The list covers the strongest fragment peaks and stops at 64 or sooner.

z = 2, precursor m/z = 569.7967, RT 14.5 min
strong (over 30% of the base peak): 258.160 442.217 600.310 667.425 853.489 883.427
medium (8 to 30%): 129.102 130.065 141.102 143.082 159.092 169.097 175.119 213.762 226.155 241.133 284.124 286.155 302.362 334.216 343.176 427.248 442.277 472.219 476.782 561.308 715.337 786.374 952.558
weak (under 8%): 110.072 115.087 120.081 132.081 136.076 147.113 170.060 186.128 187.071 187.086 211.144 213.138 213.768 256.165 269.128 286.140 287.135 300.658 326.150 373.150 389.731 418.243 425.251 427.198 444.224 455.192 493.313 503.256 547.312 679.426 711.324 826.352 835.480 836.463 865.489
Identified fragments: 175.119 = y1, 503.256 = y4, 600.310 = y5, 300.658 = y5(2+), 715.337 = y6, 786.374 = y7, 883.427 = y8, 442.217 = y8(2+), 143.082 = b2, 256.165 = b3, 286.155 = y2-H2O, 287.135 = y2-NH3, 115.087 = a2, 284.124 = internal PAD
Peptide call: AAIPADPQAER
Assignment confidence: 99%
Lower-ranked matches: none
Mods: none; Elemental formula: C48H79N15O17; Bond coverage: 7 of 10; Neutral mass: 1137.579 Da; Residues whose order the peaks leave open: Q8-E10

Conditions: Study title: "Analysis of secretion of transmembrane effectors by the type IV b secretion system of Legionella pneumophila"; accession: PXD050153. This sample is of Legionella pneumophila origin. Protein cleavage by trypsin. Acquisition details: instrument Q Exactive, fragmentation HCD.